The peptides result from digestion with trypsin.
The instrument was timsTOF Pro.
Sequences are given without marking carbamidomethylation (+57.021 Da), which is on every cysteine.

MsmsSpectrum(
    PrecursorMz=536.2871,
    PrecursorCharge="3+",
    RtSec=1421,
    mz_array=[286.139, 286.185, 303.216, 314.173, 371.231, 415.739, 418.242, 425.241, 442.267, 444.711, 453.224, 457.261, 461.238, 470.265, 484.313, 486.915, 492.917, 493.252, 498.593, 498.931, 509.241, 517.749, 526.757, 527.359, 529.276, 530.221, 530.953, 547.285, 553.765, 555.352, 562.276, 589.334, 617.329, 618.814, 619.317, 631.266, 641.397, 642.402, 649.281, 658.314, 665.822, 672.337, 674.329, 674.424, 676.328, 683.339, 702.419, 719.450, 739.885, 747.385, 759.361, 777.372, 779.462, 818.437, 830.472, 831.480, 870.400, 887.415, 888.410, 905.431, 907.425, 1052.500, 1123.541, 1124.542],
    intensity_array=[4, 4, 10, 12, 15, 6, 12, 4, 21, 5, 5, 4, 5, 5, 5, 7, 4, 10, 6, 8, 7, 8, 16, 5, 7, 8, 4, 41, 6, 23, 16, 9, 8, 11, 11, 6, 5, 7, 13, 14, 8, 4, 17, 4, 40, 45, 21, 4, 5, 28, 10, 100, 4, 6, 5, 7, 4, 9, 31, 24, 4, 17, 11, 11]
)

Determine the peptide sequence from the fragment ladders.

In neutral form, the 3+ precursor at m/z 536.2871 has a mass of 1605.839 Da.

The y series is read from the C-terminus and starts from water plus a proton (19.018):
y2 303.216: +284.198 = perhaps K + R (order unknown)
y3 418.242: +115.026 = D
y4 547.285: +129.043 = E
y5 676.328: +129.043 = E
y6 777.372: +101.044 = T
y7 905.431: +128.059 = Q
y8 1052.500: +147.069 = F
y9 1123.541: +71.041 = A
Delta mass, final y ion to intact peptide (MH+): 483.31 = a gap (residues unknown)

For the b series, read from the N-terminus and start from a proton (1.007):
b(n) 371.231: +370.224 = a gap (residues unknown)
b(n) 484.313: +113.082 = L/I
b(n) 555.352: +71.039 = A
b(n) 702.419: +147.067 = F
b(n) 830.472: +128.053 = Q

These steps get as far as <gap 370.224>LAFQTEED<gap 284.198>, leaving the gaps open. Any L could be I.

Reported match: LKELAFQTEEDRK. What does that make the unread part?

370.224 = LKE (calculated 370.222)
284.198 = RK (calculated 284.196)
The peptide's calculated mass is 1605.836 Da.

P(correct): 99%
Explained peaks: 303.216 y2, 418.242 y3, 547.285 y4, 676.328 y5, 777.372 y6, 905.431 y7, 453.224 y7 2+, 1052.500 y8, 526.757 y8 2+, 1123.541 y9, 562.276 y9 2+, 618.814 y10 2+, 683.339 y11 2+, 747.385 y12 2+, 498.593 y12 3+, 371.231 b3, 484.313 b4, 555.352 b5, 702.419 b6, 830.472 b7, 415.739 b7 2+, 286.185 y2-NH3, 529.276 y4-H2O, 658.314 y5-H2O, 759.361 y6-H2O, 887.415 y7-H2O, 888.410 y7-NH3, 444.711 y7-NH3 2+, 517.749 y8-H2O 2+, 553.765 y9-NH3 2+, 674.329 y11-H2O 2+, 457.261 b8-H2O 2+, 527.359 a5, 674.424 a6, 314.173 internal ELA, 442.267 internal KELA, 461.238 internal ELAF, 530.221 internal EEDR, 498.931 y12 3+ iso1, 619.317 y10 2+ iso1, 1124.542 y9 iso1